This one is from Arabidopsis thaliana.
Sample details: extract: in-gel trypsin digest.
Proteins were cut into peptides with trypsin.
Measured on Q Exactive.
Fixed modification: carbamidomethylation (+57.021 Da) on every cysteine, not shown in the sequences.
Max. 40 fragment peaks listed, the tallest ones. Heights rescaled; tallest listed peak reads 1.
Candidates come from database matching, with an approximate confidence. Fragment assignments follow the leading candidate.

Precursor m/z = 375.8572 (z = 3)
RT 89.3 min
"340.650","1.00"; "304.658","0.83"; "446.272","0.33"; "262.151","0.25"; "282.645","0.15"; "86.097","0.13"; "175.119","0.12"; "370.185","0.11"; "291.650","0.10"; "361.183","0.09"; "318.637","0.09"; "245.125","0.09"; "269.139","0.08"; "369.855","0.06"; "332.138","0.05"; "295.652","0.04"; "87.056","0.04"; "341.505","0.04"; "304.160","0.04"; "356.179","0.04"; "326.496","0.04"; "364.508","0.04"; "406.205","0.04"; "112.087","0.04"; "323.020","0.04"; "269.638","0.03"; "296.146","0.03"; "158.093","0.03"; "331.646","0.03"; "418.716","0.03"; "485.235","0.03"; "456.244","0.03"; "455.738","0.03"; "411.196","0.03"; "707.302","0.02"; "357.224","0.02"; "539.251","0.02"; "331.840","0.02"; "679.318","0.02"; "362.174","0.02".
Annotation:
| m/z | ion |
|---|---|
| 175.119 | y1+ |
| 262.151 | y2+ |
| 446.272 | y4+ |
| 406.205 | y7++ |
| 455.738 | y8++ |
| 304.160 | y8+++ |
| 158.093 | y1-NH3+ |
| 245.125 | y2-NH3+ |
| 357.224 | y3-H2O+ |
| 87.056 | a1+ |
| 369.855 | precursor-H2O+++ |
| 370.185 | precursor-NH3+++ |
| 86.097 | L/I immonium |
| 112.087 | R-NH3 immonium |
Candidate: NTVLVDALSR with a calcium ion in place of two protons (+37.947 Da); the site is not settled, 0.90
Measured neutral mass: 1124.550 Da